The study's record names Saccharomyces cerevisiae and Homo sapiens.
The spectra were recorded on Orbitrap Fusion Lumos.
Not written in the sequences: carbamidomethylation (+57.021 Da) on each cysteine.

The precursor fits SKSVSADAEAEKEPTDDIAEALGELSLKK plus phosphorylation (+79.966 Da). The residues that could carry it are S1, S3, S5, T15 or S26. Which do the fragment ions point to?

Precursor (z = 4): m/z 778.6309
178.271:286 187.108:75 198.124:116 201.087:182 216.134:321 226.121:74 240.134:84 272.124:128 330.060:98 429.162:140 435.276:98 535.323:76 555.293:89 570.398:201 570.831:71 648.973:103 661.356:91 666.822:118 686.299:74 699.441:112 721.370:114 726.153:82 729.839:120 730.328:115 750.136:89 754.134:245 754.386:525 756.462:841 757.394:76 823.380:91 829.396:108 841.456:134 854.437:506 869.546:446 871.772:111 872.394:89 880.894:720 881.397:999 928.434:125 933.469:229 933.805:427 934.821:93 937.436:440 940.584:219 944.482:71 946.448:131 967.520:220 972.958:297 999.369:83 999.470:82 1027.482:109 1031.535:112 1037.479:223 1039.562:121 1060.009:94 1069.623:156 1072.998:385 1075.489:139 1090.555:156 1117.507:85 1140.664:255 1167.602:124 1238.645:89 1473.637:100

The peptide is SKSVSADAEAEKEPTDDIAEALGELS[Phospho]LKK, with the modification on S26. The ions y7 at 854.437, b17++ at 880.894 and b18++ at 937.436 fit S26 and not T15. It is S26, and not S5, that fits y7 at 854.437, b17++ at 880.894 and b18++ at 937.436. Placement on S26 fits y7 at 854.437, b17++ at 880.894 and b18++ at 937.436; placement on S3 does not.

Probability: 99%
Identified fragments:
SV internal	187.108
b2-H2O	198.124
AE internal	201.087
b2	216.134
AEA internal	272.124
PTDD internal	429.162
y8-H3PO4++	435.276
y4	555.293
y5-H3PO4	570.398
y11-H3PO4++	570.831
b19+++	648.973
b13++	666.822
y6-H3PO4	699.441
prec-H3PO4++++	754.134
prec-H3PO4++++ iso1	754.386
y7-H3PO4	756.462
b16++	823.380
y16-H3PO4++	841.456
y7	854.437
y8-H3PO4	869.546
b17++	880.894
b17++ iso1	881.397
b10-H2O	928.434
b18++	937.436
y9-H3PO4	940.584
b10	946.448
y8	967.520
b19++	972.958
b20++	1037.479
y10-H3PO4	1069.623
b21++	1072.998
b11	1075.489
y11-H3PO4	1140.664
y10	1167.602
y11	1238.645